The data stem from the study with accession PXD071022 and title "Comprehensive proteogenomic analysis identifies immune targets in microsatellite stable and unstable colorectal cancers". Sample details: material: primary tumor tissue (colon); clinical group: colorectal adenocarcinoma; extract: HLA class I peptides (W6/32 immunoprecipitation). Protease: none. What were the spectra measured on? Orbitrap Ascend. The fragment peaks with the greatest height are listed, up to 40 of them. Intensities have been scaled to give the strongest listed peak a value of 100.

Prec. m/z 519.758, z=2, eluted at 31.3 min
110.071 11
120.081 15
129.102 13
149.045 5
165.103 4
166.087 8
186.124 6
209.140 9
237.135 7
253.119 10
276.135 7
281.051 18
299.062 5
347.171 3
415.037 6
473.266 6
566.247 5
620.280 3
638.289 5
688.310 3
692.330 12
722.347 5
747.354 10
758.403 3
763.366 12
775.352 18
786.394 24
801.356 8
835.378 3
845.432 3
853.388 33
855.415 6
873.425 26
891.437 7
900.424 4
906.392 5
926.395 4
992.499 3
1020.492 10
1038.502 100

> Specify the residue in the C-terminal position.
F (phenylalanine).

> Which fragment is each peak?
120.081 imm. F, 166.087 y1, 186.124 b2, 237.135 b4++, 253.119 y2, 473.266 b4, 566.247 y5, 722.347 y6, 758.403 a7, 786.394 b7, 835.378 y7-H2O, 845.432 a8, 853.388 y7, 855.415 b8-H2O, 873.425 b8, 1038.502 precursor

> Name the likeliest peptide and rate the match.
GKMRPSESF (0.99)
Likely co-fragmented peptide: HVDGQTHML [z=2] - 638.289 b6, 775.352 b7, 801.356 y7, 900.424 y8, 906.392 b8